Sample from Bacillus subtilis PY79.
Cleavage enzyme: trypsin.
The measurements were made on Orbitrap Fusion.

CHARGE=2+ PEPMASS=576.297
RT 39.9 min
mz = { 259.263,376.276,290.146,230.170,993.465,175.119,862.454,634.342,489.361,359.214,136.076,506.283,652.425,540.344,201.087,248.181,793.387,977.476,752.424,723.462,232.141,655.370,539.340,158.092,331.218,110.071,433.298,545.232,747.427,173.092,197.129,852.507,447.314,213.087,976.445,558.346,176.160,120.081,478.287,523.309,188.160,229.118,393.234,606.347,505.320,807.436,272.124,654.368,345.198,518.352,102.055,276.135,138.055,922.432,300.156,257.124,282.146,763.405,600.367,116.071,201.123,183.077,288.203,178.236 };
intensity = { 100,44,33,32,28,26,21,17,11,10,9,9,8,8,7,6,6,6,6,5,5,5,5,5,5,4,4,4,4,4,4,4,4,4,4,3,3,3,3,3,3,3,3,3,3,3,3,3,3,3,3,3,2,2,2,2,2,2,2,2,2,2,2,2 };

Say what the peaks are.
  175.119 y1
  290.146 y2
  793.387 y6
  359.214 b1
  506.283 b2
  634.342 b3
  747.427 b4
  862.454 b5
  977.476 b6
  158.092 y1-17
  331.218 a1
  478.287 a2
  606.347 a3
  102.055 imm. E
  120.081 imm. F
  230.170 tag ion

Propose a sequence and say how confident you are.
[TMT6plex]-EFQLDDR
Confidence in the match: very high, 99%
Alternative assignments: none found

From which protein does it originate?
tRNA 5-hydroxyuridine methyltransferase (trmR, O32036), residues 100 to 106.

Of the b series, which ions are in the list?
b1, b2, b3, b4, b5 and b6.

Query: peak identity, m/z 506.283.
m/z 506.283 represents b2, namely the first 2 residues (EF), charge 1+.